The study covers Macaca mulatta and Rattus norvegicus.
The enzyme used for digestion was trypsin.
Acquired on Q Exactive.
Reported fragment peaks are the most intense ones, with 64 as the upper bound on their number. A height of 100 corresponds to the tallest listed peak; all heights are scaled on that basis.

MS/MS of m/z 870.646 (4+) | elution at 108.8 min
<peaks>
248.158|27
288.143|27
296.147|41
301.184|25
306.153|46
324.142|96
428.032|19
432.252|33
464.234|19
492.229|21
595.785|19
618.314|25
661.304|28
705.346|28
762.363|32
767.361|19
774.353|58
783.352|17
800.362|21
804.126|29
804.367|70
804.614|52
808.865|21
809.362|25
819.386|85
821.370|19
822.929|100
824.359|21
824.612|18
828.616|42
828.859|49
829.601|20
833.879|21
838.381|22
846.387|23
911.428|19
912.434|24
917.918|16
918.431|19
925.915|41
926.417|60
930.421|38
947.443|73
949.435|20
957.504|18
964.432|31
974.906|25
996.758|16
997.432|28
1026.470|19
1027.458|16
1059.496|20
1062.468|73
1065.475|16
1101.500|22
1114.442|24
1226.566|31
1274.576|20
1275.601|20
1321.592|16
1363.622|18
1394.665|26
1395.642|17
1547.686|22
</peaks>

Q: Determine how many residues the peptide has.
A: Length: 33 residues.

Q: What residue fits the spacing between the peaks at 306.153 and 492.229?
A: The gap amounts to 186.076; the matching residue is tryptophan (W) at residue mass 186.079.

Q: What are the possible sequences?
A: APHWTSASLTEAAAHPHS(+79.97)PEMKDQGGSGEGLSR (prob. 0.99)

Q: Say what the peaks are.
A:
* 432.252 = y_4
* 618.314 = y_6
* 705.346 = y_7
* 762.363 = y_8
* 819.386 = y_9
* 947.443 = y_10
* 1062.468 = y_11
* 595.785 = y_12++
* 1321.592 = y_13
* 661.304 = y_13++
* 1547.686 = y_15
* 774.353 = y_15++
* 974.906 = y_18++
* 996.758 = y_29+++
* 306.153 = b_3
* 492.229 = b_4
* 838.381 = b_8
* 1394.665 = b_14
* 930.421 = y_10-NH3
* 808.865 = y_16-H3PO4++
* 925.915 = y_18-H3PO4++
* 1065.475 = y_21-H3PO4++
* 288.143 = b_3-H2O
* 917.918 = b_18-H3PO4++
* 464.234 = a_4
* 296.147 = int. HW-CO
* 324.142 = int. HW
* 809.362 = y_16-H3PO4++ isotope
* 926.417 = y_18-H3PO4++ isotope

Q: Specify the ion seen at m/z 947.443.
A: That's y_10 at m/z 947.443, in other words the last 10 residues (QGGSGEGLSR), charge 1+.

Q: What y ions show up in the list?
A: y4, y6, y7, y8, y9, y10, y11, y12, y13, y15, y18 and y29.

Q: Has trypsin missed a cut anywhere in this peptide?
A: 1 missed: after K22.

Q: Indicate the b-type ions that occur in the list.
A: b3, b4, b8 and b14.